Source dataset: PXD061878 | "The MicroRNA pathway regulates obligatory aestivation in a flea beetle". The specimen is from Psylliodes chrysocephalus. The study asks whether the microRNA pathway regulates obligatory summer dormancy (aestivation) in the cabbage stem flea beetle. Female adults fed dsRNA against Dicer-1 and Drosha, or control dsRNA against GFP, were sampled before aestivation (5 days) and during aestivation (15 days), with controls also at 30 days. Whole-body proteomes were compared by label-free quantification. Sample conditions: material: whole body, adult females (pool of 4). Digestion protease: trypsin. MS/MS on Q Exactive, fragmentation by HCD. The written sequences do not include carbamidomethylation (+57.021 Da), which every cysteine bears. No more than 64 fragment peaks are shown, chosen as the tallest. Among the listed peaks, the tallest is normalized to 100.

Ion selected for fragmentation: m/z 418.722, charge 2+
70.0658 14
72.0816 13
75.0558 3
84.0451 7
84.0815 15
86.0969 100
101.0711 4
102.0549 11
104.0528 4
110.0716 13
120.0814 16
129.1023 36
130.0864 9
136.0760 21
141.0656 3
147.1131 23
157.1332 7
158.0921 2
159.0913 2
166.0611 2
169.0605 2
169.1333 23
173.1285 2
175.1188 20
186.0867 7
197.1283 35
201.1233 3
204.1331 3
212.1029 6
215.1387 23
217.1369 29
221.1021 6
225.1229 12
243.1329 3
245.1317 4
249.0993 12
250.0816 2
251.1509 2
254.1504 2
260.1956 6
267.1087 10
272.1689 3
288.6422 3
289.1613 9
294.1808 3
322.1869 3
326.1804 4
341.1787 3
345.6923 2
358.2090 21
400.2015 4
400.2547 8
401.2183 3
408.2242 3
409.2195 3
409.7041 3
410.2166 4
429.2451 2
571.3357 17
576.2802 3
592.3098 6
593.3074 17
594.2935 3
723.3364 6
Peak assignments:
y1+ 147.1131
y3+ 358.2090
y4+ 429.2451
y5+ 592.3098
b2+ 245.1317
b5+ 576.2802
y1-H2O+ 129.1023
y1-NH3+ 130.0864
y3-NH3+ 341.1787
a2+ 217.1369
imm P 70.0658
imm K-NH3 84.0815
imm L/I 86.0969
imm M 104.0528
imm Y 136.0760
Peptide matches:
- IMYAPNK [99%]
Theoretical neutral mass: 835.4262 Da; Cleavages seen: 5 of 6; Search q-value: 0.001; From protein: Arrestin C-terminal-like domain-containing protein (PSYICH_LOCUS14119, A0A9P0GI67); Residues whose order the peaks leave open: I1-M2